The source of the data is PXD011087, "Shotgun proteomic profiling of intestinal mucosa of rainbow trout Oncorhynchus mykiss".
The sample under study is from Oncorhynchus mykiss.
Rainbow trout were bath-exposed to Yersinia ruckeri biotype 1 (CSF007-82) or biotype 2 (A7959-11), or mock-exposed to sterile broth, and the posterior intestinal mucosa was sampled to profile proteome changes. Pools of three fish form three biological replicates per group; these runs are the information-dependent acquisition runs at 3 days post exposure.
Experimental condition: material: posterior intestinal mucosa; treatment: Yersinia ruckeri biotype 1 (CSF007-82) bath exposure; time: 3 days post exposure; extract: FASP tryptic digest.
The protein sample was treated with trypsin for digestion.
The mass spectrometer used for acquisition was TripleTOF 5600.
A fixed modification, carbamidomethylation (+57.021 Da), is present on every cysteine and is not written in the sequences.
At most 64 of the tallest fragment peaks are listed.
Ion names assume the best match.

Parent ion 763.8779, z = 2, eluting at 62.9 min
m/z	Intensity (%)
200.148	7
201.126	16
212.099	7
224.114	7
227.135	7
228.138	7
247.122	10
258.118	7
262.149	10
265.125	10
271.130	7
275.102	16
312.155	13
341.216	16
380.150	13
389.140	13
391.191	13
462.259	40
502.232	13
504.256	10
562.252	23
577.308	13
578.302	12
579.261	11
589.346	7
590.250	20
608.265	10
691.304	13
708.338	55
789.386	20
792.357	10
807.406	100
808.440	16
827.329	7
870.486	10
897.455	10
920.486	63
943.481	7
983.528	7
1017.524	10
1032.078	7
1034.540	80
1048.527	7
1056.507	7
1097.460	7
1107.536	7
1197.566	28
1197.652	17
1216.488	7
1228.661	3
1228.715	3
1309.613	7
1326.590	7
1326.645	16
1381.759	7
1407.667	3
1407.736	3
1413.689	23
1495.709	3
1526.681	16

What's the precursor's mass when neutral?
Neutral mass: 1525.741 Da; formula: (m/z − 1.00728) × 2.

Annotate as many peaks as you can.
201.126: b2
262.149: y2
312.155: b3-H2O
380.150: int(SEY)
462.259: y4
590.250: b5-NH3
691.304: y6-NH3
708.338: y6
789.386: y7-H2O
807.406: y7
920.486: y8
1034.540: y9
1309.613: y11-NH3
1326.645: y11
1413.689: y12

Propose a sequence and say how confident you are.
ISEYNIVMDTVSR, secure, 99%